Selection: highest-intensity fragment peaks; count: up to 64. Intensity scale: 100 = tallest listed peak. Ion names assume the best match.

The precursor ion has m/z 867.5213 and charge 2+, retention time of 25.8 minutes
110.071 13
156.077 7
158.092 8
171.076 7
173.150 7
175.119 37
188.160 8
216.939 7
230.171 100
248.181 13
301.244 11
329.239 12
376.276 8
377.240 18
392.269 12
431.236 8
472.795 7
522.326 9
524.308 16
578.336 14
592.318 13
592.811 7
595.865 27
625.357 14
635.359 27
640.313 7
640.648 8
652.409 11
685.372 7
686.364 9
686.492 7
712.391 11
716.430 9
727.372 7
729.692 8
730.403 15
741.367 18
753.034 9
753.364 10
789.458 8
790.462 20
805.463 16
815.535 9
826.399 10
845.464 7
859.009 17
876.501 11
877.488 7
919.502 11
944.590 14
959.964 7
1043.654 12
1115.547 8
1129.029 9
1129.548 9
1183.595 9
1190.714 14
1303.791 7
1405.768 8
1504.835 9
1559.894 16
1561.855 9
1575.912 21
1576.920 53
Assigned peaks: y1 +R (175.119), y3 +QQ (431.236), y6 +VFI (790.462), y7 +E (919.502), b1 +[TMT6plex]-V (329.239), b2 +K[TMT6plex] (686.492), b3 +E (815.535), b4 +E (944.590), b5 +V (1043.654), b5++ (522.326), b6 +F (1190.714), b6++ (595.865), b7 +I (1303.791), b7++ (652.409), b8++ +Q (716.430), b9 +Q (1559.894), y1-NH3 (158.092), a1 (301.244), precursor-NH3++ (859.009), whole tag (230.171)
Assignment: [TMT6plex]-VK[TMT6plex]EEVFIQQR
Reliability: almost certain
Other contenders: none in contention
Modified residues: a TMT 6/10/11-plex tag on the N-terminus and a TMT 6/10/11-plex tag on K2; Molecular formula: C73[13C]8H134N18[15N]2O21; Precursor error: +2.2 ppm; Explained intensity: 42%; Bonds covered: 9 of 9; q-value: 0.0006; Observed mass: 1733.028 Da; Stretches of unproven order: none

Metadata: The origin of the sample is Homo sapiens. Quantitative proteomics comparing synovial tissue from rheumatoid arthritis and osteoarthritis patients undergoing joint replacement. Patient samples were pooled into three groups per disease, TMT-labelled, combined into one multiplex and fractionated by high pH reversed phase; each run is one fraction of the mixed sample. Sample conditions: run type: fraction series; material: synovial tissue; mixed groups: rheumatoid arthritis pools and osteoarthritis pools; extract: high pH reversed-phase peptide fraction. Cleaved with trypsin. For these measurements the instrument was Q Exactive and fragmentation was done by HCD.